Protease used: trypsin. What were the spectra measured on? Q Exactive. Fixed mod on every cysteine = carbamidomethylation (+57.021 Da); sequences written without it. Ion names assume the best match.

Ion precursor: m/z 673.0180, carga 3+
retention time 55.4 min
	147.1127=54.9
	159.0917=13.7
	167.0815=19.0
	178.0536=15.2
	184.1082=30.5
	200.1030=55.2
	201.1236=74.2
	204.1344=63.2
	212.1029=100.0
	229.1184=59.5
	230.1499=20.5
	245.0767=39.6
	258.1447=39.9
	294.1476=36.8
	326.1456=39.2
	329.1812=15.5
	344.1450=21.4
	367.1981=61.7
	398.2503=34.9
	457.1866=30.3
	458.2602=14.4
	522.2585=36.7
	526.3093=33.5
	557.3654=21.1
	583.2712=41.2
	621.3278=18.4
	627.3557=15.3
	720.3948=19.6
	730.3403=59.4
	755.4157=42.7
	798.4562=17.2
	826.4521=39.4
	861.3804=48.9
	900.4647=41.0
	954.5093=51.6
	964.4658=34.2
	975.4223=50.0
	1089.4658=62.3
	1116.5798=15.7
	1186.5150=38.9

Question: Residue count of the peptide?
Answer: 17 residues in total.

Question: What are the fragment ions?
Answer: 147.1127 (y1); 230.1499 (y2-CH4SO); 294.1476 (y2); 344.1450 (int(VDE)); 398.2503 (b3); 458.2602 (y4-CH4SO); 522.2585 (y4); 526.3093 (b4); 621.3278 (y5); 627.3557 (b5); 720.3948 (y6); 755.4157 (b6); 798.4562 (a7); 826.4521 (b7); 900.4647 (y8-CH4SO); 954.5093 (b8); 964.4658 (y8)

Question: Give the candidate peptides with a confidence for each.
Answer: RLQQTQAQVDEVVDIM(ox)K
Confidence: 0.99
Another precursor seems to contribute: SAPNNMFSEYGK (2+, m/z 672.80): 204.1344 (y2); 367.1981 (y3); 583.2712 (y5); 730.3403 (y6); 861.3804 (y7); 975.4223 (y8); 1089.4658 (y9); 1186.5150 (y10)